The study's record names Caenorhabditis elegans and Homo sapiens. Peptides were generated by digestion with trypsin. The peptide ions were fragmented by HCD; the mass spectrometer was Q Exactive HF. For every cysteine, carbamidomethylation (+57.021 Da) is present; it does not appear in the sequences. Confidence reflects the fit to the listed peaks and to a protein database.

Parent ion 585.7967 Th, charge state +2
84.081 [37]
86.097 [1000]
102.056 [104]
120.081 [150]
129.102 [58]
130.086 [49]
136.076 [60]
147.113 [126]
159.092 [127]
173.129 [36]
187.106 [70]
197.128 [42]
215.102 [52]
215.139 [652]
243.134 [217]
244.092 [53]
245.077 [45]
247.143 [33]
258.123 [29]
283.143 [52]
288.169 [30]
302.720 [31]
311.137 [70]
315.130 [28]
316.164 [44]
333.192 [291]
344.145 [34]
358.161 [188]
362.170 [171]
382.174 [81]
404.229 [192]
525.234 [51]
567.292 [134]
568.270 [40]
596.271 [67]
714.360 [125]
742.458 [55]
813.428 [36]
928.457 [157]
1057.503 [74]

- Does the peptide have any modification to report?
  Nope.

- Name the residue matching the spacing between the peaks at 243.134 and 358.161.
  The observed gap, 115.027, agrees with the residue mass of aspartate (D), 115.027.

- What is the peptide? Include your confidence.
  1. LEDVFYAWK (99%)

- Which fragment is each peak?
  84.081	imm K-NH3
86.097	imm L/I
102.056	imm E
120.081	imm F
129.102	y1-H2O
130.086	y1-NH3
136.076	imm Y
147.113	y1
159.092	imm W
187.106	int(DV-CO)
215.102	int(DV)
215.139	a2
243.134	b2
245.077	int(ED)
247.143	int(VF)
258.123	int(AW)
283.143	int(FY-CO)
311.137	int(FY)
316.164	y2-NH3
333.192	y2
344.145	int(EDV)
358.161	b3
362.170	int(DVF)
382.174	int(FYA)
404.229	y3
525.234	int(DVFY)
567.292	y4
714.360	y5
813.428	y6
928.457	y7
1057.503	y8

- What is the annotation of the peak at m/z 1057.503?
  The peak at m/z 1057.503 is the ion y8, which here means the last 8 residues (EDVFYAWK), charge 1+.

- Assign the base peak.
  m/z 86.097 is assigned as imm L/I, that is, the immonium ion of leucine or isoleucine.

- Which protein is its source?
  Sugar phosphate transporter domain-containing protein (C29H12.2, Q18315, Caenorhabditis elegans), residues 255 to 263.